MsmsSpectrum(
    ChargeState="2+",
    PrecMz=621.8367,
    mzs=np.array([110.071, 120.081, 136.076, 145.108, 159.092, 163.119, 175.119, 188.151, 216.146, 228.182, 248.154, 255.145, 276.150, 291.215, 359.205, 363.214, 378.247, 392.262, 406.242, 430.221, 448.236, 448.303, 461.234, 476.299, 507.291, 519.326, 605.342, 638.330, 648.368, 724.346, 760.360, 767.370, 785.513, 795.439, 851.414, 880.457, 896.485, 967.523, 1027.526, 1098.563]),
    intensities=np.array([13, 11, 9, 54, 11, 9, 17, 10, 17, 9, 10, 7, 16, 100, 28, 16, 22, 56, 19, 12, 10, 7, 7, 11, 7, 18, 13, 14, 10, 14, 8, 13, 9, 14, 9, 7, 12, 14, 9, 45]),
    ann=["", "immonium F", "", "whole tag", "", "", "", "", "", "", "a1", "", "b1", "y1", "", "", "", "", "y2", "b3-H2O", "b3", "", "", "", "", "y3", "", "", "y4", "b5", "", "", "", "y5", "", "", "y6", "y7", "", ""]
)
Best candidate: [+144.1021]-MATFEIDK[+144.1021] (near certain)
PTMs: an iTRAQ 4-plex tag on the N-terminus and an iTRAQ 4-plex tag on K8
Formula: C50[13C]6H91N11[15N]2O16S
Theoretical neutral mass: 1241.6569 Da
Error: +1.5 ppm
Intensity explained: 45%
Source protein: Insulin-degrading enzyme (Ide, Q9JHR7)
Location: 649-656
Organism: Mus musculus
Measured neutral mass: 1241.659 Da
Order not shown by the fragments: none
Probable co-eluting peptide: [+144.1021]-AFLEMDTK[+144.1021], charge 2, m/z 621.84; its peaks: b2 363.214; y2 392.262; b3 476.299; y3 507.291; b4 605.342; y4 638.330; y5 767.370; b6 851.414; y6 880.457; y7 1027.526

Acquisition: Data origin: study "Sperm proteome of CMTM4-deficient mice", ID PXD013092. Sample organism: Mus musculus. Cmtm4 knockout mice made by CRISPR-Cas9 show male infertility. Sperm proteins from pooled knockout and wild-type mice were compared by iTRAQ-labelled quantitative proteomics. The sample: material: sperm; itraq mix: Cmtm4 knockout and wild type. The protein sample was treated with trypsin for digestion. Instrument used: Q Exactive.